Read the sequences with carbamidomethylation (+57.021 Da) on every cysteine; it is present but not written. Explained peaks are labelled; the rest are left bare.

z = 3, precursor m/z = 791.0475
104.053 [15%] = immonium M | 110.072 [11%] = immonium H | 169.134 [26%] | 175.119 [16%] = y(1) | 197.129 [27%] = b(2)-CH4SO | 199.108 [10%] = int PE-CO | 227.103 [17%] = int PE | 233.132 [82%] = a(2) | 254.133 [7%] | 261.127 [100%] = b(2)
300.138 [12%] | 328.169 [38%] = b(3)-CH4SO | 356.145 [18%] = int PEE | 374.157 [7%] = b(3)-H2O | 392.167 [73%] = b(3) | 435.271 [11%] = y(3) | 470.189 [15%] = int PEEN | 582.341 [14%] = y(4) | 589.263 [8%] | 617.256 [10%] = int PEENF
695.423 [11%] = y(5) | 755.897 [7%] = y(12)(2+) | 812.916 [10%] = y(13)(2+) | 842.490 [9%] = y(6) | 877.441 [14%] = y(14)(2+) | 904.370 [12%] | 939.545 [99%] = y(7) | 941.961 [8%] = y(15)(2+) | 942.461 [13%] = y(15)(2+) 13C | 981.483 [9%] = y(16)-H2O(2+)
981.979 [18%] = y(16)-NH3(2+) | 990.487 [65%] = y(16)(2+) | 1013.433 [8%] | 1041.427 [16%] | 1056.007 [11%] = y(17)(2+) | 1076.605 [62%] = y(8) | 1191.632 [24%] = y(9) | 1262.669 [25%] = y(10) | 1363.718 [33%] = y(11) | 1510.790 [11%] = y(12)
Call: M(+15.99)LMPEENFTADHPFLFFIR (secure, 99%)
Mods: oxidation on M1
Calculated mass: 2370.1177 Da
Precursor error: +1.3 ppm
Intensity explained: 91%
Bond coverage: 16 of 18
From protein: Leukocyte elastase inhibitor (SERPINB1, P30740)
Species: Homo sapiens
Measured neutral mass: 2370.121 Da

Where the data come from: Sample: Homo sapiens. The sample: material: stimulated saliva; extract: LysC and trypsin digest; method: nano-LC C18 reversed phase, Q Exactive HF, top12 DDA HCD. MS2 fragmentation method: HCD.